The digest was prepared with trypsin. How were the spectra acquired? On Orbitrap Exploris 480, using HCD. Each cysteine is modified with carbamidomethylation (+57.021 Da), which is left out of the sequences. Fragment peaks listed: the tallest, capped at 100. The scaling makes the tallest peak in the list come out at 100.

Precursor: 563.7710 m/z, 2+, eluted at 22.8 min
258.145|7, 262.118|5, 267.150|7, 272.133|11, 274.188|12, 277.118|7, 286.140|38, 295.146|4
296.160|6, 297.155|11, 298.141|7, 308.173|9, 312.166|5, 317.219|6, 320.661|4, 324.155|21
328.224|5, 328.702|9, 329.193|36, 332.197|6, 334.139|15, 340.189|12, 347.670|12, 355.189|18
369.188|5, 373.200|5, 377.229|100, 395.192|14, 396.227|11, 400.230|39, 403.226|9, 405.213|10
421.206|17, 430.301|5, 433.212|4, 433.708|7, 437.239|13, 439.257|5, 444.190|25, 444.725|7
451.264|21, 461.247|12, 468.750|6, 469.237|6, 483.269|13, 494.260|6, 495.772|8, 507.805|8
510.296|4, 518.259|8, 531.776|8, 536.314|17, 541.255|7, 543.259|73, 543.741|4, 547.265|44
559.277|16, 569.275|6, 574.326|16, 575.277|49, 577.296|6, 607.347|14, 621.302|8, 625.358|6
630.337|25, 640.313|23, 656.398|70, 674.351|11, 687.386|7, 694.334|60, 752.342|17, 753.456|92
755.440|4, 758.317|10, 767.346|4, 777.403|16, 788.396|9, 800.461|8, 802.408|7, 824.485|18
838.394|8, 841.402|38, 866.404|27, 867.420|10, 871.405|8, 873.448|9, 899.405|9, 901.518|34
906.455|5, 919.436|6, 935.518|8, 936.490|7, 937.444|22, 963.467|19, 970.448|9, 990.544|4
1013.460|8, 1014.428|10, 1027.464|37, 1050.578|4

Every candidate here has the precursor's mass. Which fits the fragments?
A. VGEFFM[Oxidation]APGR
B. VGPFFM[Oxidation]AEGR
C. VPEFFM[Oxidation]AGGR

Selected: A, VGEFFM[Oxidation]APGR.

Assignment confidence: 0.99
Fragment annotation:
y3 329.193
y4 400.230
y5 547.265
y6 694.334
y6^2 347.670
y7 841.402
y7^2 421.206
y8 970.448
y9 1027.464
b3 286.140
b4 433.212
y3-17 312.166
y5-64 483.269
y6-64 630.337
y7-64 777.403
y9-64 963.467
a3 258.145
a4 405.213
parent-64^2 531.776
int. GEF 334.139
Another precursor seems to contribute: VPAQM[Oxidation]PPEAPPELVAK (3+), giving y3 317.219, b4 396.227, y4 430.301, b5 543.259, b6 640.313, y6 656.398, y8 824.485, b8 866.404, b9 937.444, y10 1050.578